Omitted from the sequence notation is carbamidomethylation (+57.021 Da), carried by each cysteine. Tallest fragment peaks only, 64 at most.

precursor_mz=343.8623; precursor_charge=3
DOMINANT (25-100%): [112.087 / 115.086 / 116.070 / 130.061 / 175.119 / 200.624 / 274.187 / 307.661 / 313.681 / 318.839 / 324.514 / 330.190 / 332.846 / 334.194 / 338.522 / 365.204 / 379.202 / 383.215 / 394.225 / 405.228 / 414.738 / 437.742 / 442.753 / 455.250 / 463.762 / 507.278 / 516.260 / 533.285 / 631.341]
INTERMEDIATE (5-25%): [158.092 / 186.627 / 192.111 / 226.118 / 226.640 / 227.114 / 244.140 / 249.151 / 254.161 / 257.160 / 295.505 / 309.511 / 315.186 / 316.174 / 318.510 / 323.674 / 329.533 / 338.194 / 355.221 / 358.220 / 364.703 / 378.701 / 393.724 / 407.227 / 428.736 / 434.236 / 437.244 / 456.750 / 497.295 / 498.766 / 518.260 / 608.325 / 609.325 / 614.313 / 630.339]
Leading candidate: SRRPQMVR [confident]
Modifications: none | Elemental formula: C41H76N18O11S | Monoisotopic mass: 1028.5662 Da | Explained intensity: 33% | Taxon: Homo sapiens | Precursor neutral mass: 1028.565 Da | Order not shown by the fragments: S1-R2
Ions assigned:
  175.12 y1
  274.19 y2
  405.23 y3
  533.29 y4
  630.34 y5
  393.72 y6 2+
  244.14 b2
  200.62 b3 2+
  497.30 b4
  249.15 b4 2+
  378.70 b6 2+
  158.09 y1-NH3
  257.16 y2-NH3
  516.26 y4-NH3
  227.11 b2-NH3
  383.22 b3-NH3
  192.11 b3-NH3 2+
  608.33 b5-NH3
  112.09 immonium R-NH3

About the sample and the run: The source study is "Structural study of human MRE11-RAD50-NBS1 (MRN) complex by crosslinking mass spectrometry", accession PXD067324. The sample was obtained from Homo sapiens. Sample details: material: purified recombinant MRN complex with ATM and DNA; strain: Expi293F (expression host); treatment: BS3 crosslinking with 80 bp dsDNA, ATP and ATM; extract: in-gel trypsin digest. Digest: trypsin. These spectra were measured on Orbitrap Exploris 480. Fragments with a clear isotope pattern were recalculated as singly charged ions.